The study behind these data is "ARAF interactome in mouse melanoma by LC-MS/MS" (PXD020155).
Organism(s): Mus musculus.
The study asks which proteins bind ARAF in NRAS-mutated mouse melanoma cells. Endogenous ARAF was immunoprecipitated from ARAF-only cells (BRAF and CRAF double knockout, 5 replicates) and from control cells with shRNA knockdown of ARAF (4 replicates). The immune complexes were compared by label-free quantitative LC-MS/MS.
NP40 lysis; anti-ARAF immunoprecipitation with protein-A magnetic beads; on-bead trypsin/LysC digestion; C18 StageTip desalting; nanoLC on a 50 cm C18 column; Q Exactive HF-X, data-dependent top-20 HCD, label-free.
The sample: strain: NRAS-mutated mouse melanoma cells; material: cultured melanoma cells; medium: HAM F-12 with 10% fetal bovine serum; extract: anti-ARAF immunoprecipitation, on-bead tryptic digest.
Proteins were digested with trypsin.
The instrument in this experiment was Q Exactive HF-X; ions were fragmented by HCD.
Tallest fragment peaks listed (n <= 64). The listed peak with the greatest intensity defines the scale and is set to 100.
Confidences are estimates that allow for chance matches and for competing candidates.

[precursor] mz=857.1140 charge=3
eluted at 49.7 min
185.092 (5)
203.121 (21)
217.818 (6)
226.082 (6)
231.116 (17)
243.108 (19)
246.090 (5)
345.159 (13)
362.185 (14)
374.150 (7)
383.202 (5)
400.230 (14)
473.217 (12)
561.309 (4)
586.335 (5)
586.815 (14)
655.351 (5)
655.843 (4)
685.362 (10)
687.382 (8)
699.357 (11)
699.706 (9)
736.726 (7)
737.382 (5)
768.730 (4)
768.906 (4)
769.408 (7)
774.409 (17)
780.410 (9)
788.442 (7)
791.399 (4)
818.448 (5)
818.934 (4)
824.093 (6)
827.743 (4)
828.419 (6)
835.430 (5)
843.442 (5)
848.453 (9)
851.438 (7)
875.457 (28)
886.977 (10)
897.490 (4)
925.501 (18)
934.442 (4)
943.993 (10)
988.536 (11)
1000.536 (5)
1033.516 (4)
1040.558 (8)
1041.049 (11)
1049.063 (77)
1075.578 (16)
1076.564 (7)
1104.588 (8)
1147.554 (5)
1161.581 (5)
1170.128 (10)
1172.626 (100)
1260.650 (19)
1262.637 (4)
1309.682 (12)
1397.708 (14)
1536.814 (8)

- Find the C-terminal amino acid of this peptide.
  That is arginine (R).

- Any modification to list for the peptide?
  No.

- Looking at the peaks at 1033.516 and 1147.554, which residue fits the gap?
  Subtraction gives 114.038, which matches the residue mass of asparagine (N) (114.043).

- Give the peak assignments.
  [(185.092, "PS internal"), (203.121, "a2"), (231.116, "b2"), (243.108, "NQ internal"), (246.090, "MN internal"), (345.159, "b3"), (374.150, "MNQ internal"), (383.202, "y3-NH3"), (400.230, "y3"), (473.217, "b4"), (586.335, "y5"), (586.815, "y11^2+"), (655.351, "y12^2+"), (687.382, "y6"), (699.357, "b12^2+"), (768.906, "y14^2+"), (769.408, "y14^2+ iso1"), (774.409, "y7"), (780.410, "y21^3+"), (791.399, "b14^2+"), (818.448, "y15^2+"), (824.093, "y22^3+"), (851.438, "precursor-NH3^3+"), (875.457, "y8"), (886.977, "y16^2+"), (943.993, "y17^2+"), (988.536, "y9"), (1000.536, "y18^2+"), (1033.516, "b9"), (1040.558, "y19-NH3^2+"), (1049.063, "y19^2+"), (1075.578, "y10"), (1076.564, "b20-H2O^2+"), (1104.588, "y20-NH3^2+"), (1147.554, "b10"), (1170.128, "y21^2+"), (1172.626, "y11"), (1260.650, "b11"), (1309.682, "y12"), (1397.708, "b12"), (1536.814, "y14")]

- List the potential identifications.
  VMNQPLNHVNLHPSITSTSVPQR (prob. 0.99)